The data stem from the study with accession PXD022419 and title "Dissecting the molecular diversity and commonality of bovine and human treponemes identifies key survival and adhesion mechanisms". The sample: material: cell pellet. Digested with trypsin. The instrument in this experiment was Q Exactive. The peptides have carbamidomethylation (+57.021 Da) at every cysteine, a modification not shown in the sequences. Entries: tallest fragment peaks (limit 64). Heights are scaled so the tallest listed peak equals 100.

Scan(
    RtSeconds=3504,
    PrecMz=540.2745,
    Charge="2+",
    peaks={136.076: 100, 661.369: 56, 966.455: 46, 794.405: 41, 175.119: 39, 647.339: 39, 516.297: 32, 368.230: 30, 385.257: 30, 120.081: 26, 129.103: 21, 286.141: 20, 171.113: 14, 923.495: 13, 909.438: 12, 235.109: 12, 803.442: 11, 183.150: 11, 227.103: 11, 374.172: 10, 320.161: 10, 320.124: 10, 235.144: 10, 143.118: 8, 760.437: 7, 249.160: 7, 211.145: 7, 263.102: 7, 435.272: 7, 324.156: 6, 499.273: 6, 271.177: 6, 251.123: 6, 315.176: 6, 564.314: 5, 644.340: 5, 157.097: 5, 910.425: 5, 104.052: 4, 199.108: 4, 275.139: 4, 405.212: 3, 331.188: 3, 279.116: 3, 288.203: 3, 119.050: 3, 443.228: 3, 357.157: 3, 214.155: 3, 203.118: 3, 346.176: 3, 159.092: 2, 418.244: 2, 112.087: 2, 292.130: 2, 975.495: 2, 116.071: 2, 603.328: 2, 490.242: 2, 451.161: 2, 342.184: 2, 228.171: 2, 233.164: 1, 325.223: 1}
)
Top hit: LGDFMMPIR (prob. 0.99)
Mods: none
Calculated mass: 1078.5304 Da
Error: +3.8 ppm
Matched intensity: 54%
Neutral mass: 1078.534 Da
Explained peaks:
104.05 imm M
112.09 imm R-17
120.08 imm F
143.12 a2
171.11 b2
175.12 y1
183.15 int(PI-28)
211.15 int(PI)
235.11 int(DF-28)
251.12 int(FM-28)
263.10 int(DF)
271.18 y2-17
279.12 int(FM)
286.14 b3
288.20 y2
320.12 int(GDF)
342.18 int(MPI)
368.23 y3-17
385.26 y3
499.27 y4-17
516.30 y4
647.34 y5
794.41 y6
909.44 y7
966.46 y8
Probable co-eluting peptide: GVYVPEFLR (2+), giving b2 157.10, b3 320.16, y3 435.27, y4 564.31, y5 661.37, y6 760.44, y7 923.50